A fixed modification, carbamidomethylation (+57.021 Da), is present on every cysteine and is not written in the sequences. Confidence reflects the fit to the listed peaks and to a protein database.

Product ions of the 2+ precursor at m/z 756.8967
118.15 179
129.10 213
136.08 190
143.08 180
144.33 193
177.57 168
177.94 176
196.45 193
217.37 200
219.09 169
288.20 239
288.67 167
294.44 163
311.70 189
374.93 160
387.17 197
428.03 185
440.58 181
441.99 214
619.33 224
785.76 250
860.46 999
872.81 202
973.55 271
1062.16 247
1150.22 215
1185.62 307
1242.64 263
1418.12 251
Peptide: AAQGPDLGAIMAELR - confident, 99%
Formula: C64H109N19O21S; Monoisotopic mass: 1511.7766 Da; Precursor error: +1.5 ppm; Explained intensity: 37%; Cleavages seen: 7 of 14; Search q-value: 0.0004; From protein: Keratin, type 1, gene c5 (krt1-c5, A0A671YCE0); Protein positions: 229-243; Protein's organism: Sparus aurata; Precursor neutral mass: 1511.779 Da; Peptide ends: one end was not made by the enzyme; Order taken from the database: P5-D6, G8-I10, M11-E13, L14-R15
Identified fragments: 860.46 y8; 1185.62 y11; 973.55 y9; 1242.64 y12; 288.20 y2; 619.33 y5; 143.08 b2

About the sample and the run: Organism(s): Sparus aurata. The sample: material: skin mucus; treatment: hypoxia. Protein digestion was performed with trypsin. Instrument: Q Exactive.